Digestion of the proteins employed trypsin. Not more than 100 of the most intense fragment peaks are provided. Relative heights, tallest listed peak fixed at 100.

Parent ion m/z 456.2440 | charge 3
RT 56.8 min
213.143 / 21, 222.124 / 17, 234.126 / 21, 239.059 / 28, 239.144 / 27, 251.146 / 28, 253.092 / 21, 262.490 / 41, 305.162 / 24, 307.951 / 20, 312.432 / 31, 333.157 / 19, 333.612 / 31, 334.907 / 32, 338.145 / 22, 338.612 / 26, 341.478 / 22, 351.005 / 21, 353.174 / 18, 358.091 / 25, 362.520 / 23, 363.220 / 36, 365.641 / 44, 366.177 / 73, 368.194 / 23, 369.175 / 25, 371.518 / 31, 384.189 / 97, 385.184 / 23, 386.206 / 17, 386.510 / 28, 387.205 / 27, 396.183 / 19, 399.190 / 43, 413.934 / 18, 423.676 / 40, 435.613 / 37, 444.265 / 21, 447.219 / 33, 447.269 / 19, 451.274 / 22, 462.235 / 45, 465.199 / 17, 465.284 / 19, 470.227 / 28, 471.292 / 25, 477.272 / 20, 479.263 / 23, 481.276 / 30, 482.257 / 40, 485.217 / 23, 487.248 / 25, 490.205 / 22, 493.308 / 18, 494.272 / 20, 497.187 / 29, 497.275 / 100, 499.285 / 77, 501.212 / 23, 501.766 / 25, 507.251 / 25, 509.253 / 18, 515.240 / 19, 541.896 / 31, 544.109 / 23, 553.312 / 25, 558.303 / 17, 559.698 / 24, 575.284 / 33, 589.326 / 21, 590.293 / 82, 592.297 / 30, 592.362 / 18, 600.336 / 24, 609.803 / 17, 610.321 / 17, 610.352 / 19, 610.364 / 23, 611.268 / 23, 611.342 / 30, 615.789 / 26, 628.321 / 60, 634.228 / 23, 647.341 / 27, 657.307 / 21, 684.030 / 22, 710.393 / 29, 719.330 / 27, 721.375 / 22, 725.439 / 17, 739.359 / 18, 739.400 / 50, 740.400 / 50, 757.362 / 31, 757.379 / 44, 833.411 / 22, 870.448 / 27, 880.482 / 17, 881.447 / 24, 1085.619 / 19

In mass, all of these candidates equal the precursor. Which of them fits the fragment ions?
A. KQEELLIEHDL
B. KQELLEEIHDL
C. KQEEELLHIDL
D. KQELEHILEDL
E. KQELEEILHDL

Final answer: E, KQELEEILHDL.

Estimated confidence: 99%
Peak identities: 497.275: y4, 384.189: y3, 499.285: b4, 366.177: y3-H2O, 628.321: b5, 739.400: y6, 757.379: b6, 482.257: b4-NH3, 481.276: b4-H2O, 870.448: b7, 369.175: b3-NH3, 471.292: a4, 600.336: a5, 368.194: b3-H2O, 479.263: y4-H2O, 721.375: y6-H2O, 610.352: y5, 739.359: b6-H2O, 609.803: b10-NH3++, 610.321: b5-H2O, 386.206: b3